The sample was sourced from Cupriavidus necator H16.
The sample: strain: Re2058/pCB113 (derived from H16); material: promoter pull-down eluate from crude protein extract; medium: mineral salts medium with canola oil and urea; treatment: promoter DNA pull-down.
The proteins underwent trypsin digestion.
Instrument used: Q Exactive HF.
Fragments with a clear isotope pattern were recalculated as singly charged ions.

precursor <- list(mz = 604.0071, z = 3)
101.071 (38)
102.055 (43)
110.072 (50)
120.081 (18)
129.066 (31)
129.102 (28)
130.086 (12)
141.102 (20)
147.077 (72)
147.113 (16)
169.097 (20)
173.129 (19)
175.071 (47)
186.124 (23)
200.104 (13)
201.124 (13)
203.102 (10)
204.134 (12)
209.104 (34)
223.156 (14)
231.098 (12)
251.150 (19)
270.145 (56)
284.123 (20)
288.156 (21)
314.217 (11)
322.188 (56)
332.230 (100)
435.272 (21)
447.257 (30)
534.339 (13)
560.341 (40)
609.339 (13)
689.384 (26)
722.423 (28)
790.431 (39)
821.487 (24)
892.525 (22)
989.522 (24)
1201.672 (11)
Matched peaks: 147.113 = y1 +K, 332.230 = y2 +K[Carbamidomethyl], 447.257 = y3 +D, 560.341 = y4 +L, 689.384 = y5 +E, 790.431 = y6 +T, 989.522 = y8 +AQ, 1201.672 = y10 +LV, 175.071 = b2 +SS, 288.156 = b3 +L, 609.339 = b6 +LAH, 722.423 = b7 +L, 821.487 = b8 +V, 892.525 = b9 +A, 129.102 = y1-H2O, 130.086 = y1-NH3, 314.217 = y2-H2O, 270.145 = b3-H2O, 147.077 = a2, 173.129 = SL-CO internal, 200.104 = AQ internal, 201.124 = SL internal, 203.102 = TE-CO internal, 209.104 = AH internal, 223.156 = HL-CO internal, 231.098 = TE internal, 251.150 = HL internal, 322.188 = LAH internal, 435.272 = LLAH internal, 101.071 = imm Q, 102.055 = imm E, 110.072 = imm H
Proposed peptide: SSLLAHLVAQTELDK[Carbamidomethyl]K
Est. probability: 75%
Could also be: something unlisted, 25%